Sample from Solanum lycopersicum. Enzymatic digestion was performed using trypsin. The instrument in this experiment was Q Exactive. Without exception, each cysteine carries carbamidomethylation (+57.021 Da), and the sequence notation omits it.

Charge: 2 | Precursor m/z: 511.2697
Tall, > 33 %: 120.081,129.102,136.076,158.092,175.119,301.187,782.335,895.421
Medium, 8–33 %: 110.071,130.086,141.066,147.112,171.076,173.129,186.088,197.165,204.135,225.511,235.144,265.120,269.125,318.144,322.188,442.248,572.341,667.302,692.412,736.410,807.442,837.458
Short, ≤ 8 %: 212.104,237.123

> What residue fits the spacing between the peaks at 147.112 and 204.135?
The distance between the peaks is 57.023, which fits the residue mass of glycine (G), 57.021.

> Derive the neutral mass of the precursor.
In daltons, 1020.525, from (m/z − 1.00728) × 2.

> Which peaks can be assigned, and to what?
  129.102 y1-18
  130.086 y1-17
  136.076 imm Y
  147.112 y1
  158.092 a2
  186.088 b2
  204.135 y2
  237.123 TY-28 internal
  265.120 TY internal
  269.125 b3-18
  301.187 y3
  572.341 y6

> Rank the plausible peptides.
NATYIGTPGK, 0.99